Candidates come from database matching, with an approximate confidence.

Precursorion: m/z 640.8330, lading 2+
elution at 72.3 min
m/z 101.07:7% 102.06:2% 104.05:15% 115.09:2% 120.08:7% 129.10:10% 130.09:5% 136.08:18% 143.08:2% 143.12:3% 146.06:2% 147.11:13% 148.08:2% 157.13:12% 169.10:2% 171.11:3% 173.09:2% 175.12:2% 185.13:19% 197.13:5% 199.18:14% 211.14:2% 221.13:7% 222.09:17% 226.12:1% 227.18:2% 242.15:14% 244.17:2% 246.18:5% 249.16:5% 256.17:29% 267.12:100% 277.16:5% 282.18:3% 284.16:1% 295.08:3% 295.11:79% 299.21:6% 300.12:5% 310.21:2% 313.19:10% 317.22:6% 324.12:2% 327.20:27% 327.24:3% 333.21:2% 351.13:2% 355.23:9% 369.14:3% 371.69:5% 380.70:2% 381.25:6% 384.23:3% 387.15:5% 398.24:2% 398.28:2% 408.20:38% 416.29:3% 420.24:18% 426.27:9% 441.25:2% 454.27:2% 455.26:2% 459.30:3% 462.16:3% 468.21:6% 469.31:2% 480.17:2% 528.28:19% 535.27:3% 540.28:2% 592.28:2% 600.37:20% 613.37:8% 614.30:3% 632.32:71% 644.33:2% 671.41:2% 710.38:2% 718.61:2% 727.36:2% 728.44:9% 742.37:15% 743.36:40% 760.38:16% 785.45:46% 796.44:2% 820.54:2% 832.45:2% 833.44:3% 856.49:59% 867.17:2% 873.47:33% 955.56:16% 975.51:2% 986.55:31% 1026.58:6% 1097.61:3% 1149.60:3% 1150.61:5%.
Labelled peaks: y1 +K at 147.11, y2 +V at 246.18, y3 +S at 333.21, y4 +S at 420.24, y5 +D at 535.27, y6 +P at 632.32, y7 +Q at 760.38, y8 +I at 873.47, y9 +L at 986.55, y10 +Y at 1149.60, b2 +MY at 295.11, b3 +L at 408.20, y1-18 at 129.10, y1-17 at 130.09, y7-18 at 742.37, y7-17 at 743.36, y7-18^2+ at 371.69, a2 at 267.12, int. LI-28 at 199.18, int. QP at 226.12, int. LI at 227.18, int. IQ at 242.15, int. YL-28 at 249.16, int. YL at 277.16, int. PDS at 300.12, int. LIQ at 355.23, int. PDSS at 387.15, Imm-Q at 101.07, Imm-M at 104.05, Imm-Y at 136.08
Possible sequences:
* MYLIQPDSSVK (99%)
Mass error: +2.5 ppm; Bonds covered: 10 of 10; Protein's organism: Homo sapiens
Another precursor seems to contribute: ALAAVAGGAPSVGIK/2 at m/z 641.38, with b2 at 185.13, b3 at 256.17, y3 at 317.22, b4 at 327.20, y4 at 416.29, b5 at 426.27, y6 at 600.37, y7 at 671.41, y9 at 785.45, y10 at 856.49, y11 at 955.56

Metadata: Organism(s): Homo sapiens. Fragmented using HCD.